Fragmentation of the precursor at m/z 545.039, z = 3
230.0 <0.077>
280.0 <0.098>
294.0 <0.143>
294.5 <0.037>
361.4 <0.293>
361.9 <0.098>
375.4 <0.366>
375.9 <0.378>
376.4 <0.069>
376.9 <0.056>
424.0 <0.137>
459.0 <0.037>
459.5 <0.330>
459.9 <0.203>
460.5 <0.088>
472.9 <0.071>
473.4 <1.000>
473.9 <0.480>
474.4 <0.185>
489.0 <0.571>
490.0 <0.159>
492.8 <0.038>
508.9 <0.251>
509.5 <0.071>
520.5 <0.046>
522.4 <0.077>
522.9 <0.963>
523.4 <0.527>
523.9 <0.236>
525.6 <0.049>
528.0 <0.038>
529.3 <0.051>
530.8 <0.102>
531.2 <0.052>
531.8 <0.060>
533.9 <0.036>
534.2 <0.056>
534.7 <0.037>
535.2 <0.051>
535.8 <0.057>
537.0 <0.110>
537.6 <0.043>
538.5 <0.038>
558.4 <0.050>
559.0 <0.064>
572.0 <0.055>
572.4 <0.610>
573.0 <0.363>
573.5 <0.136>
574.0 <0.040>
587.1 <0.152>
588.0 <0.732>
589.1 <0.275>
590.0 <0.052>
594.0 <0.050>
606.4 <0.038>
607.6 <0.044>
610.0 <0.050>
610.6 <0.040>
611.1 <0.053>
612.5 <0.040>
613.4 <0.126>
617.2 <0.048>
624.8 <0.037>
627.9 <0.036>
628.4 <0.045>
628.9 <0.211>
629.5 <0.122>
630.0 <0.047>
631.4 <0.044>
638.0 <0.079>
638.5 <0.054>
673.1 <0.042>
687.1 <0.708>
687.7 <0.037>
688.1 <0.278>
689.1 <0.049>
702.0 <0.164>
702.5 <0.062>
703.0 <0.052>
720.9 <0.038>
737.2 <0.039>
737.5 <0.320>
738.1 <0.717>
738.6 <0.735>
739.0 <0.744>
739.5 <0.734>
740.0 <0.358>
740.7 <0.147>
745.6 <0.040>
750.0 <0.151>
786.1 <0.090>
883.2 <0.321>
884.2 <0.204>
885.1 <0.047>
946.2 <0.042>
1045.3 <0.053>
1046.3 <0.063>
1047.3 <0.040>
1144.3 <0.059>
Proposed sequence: [TMT6plex]-K[TMT6plex]YPVVVIK[TMT6plex] [0.98]
Modified residues: a TMT 6/10/11-plex tag on the N-terminus, a TMT 6/10/11-plex tag on K1 and a TMT 6/10/11-plex tag on K8
Chemical formula: C71[13C]12H140N13[15N]3O16
Calculated monoisotopic mass: 1632.0947 Da
Share of listed intensity explained: 42%
Bonds covered: 7 of 7
From protein: Carbohydrate sulfotransferase 7 (CHST7, Q9NS84)
Protein positions: 243-250
Precursor neutral mass: 1632.095 Da
Order not fixed by the main ion series: none
Peaks accounted for: 375.9 -> y1 +K[TMT6plex], 489.0 -> y2 +I, 588.0 -> y3 +V, 687.1 -> y4 +V, 786.1 -> y5 +V, 883.2 -> y6 +P, 1046.3 -> y7 +Y, 587.1 -> b1 +[TMT6plex]-K[TMT6plex], 294.0 -> b1^2, 750.0 -> b2 +Y, 375.4 -> b2^2, 424.0 -> b3^2 +P, 946.2 -> b4 +V, 473.4 -> b4^2, 1045.3 -> b5 +V, 522.9 -> b5^2, 1144.3 -> b6 +V, 572.4 -> b6^2, 628.9 -> b7^2 +I, 490.0 -> y2 iso1, 589.1 -> y3 iso1, 884.2 -> y6 iso1, 1047.3 -> y7 iso1

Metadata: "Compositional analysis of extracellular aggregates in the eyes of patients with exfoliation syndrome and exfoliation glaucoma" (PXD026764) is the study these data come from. The sample was taken from Homo sapiens. Sample conditions: material: lens capsule; fraction: 40% acetonitrile elution step. Proteolysis was carried out with trypsin. Spectra from Orbitrap Fusion, fragmentation method CID. Fragment masses are of low resolution, good to about 0.5 m/z.